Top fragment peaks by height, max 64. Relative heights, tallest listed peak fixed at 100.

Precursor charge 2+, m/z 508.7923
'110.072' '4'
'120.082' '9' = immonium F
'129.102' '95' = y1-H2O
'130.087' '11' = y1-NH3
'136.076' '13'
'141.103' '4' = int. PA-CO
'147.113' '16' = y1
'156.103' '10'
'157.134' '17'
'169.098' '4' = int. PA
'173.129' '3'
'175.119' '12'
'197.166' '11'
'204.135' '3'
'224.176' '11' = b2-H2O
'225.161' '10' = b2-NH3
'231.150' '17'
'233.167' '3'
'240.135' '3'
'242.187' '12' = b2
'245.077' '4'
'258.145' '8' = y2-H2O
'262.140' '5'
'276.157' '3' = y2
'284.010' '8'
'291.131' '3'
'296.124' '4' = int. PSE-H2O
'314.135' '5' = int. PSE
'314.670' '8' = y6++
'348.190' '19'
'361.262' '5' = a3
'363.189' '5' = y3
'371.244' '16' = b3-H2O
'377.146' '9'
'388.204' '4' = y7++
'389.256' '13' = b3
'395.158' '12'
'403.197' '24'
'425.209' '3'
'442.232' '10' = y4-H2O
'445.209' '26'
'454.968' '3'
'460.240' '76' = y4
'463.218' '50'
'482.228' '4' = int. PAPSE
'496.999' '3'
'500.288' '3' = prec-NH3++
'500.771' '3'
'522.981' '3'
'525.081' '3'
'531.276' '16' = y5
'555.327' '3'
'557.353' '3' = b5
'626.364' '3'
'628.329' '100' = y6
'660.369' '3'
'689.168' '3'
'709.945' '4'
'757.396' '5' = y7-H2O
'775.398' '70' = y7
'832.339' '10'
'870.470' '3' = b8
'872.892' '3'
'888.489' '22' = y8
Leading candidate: KLFPAPSEK [99%]
Formula: C48H77N11O13 | Precursor mass error: -0.2 ppm | Share of listed intensity explained: 65% | Bond coverage: 8 of 8 | Species: Homo sapiens | Observed mass: 1015.570 Da

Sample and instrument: Taxon: Homo sapiens. MS/MS fragmentation: HCD.